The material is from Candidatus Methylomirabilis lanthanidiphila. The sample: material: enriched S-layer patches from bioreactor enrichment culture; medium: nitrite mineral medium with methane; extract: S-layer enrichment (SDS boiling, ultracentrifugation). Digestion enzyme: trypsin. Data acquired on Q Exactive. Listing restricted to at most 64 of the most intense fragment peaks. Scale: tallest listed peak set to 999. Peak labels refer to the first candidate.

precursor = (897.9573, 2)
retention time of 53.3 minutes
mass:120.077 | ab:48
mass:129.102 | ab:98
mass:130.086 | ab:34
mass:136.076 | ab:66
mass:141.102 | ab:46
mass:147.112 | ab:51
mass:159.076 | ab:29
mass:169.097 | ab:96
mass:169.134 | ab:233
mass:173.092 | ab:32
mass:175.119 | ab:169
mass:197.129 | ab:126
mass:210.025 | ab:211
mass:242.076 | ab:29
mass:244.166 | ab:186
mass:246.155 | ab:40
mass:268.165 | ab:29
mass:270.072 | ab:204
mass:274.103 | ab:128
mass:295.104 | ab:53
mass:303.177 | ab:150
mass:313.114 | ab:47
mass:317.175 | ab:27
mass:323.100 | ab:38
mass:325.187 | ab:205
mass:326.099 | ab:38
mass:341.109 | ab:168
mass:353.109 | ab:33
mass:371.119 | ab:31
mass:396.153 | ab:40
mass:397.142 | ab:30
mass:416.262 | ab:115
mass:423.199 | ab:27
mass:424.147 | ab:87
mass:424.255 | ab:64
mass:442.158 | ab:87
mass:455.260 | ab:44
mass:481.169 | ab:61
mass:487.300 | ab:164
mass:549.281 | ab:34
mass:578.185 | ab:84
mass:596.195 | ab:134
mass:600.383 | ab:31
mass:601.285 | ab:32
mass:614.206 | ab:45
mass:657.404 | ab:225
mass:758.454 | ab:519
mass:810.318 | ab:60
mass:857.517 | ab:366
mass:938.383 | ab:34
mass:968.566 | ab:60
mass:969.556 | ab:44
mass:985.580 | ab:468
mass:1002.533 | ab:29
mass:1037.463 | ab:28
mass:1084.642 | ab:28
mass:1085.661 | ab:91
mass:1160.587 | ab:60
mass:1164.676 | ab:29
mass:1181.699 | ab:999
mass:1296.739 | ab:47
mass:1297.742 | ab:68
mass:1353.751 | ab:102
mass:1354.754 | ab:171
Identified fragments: y(1) +R = 175.119, y(2) +A = 246.155, y(3) +G = 303.177, y(4) +L = 416.262, y(5) +A = 487.300, y(6) +L = 600.383, y(7) +G = 657.404, y(8) +T = 758.454, y(9) +V = 857.517, y(10) +Q = 985.580, y(11) +V = 1084.642, y(12) +P = 1181.699, y(13) +D = 1296.739, y(14) +G = 1353.751, b(3) +D[Dehydrated]DG = 270.072, b(4) +A = 341.109, b(5) +T = 442.158, b(7) +GD = 614.206, b(9) +PV = 810.318, b(10) +Q = 938.383, b(11) +V = 1037.463, y(12)-17 = 1164.676, b(4)-18 = 323.100, b(5)-18 = 424.147, b(6)-18 = 481.169, b(7)-18 = 596.195, a(3) = 242.076, a(4) = 313.114, int. TG = 159.076, int. PV-28 = 169.134, int. AT = 173.092, int. PV = 197.129, int. TGD = 274.103, int. PVQ = 325.187, int. PVQV = 424.255, y(13) 13C = 1297.742
Assignment: D[Dehydrated]DGATGDPVQVTGLALGAR
Confidence in the match: tentative
Not ruled out: DD[Dehydrated]GATGDPVQVTGLALGAR (tentative)
Protein match: IPTL-CTERM protein sorting domain-containing protein (MELA_00855, A0A564ZIL9)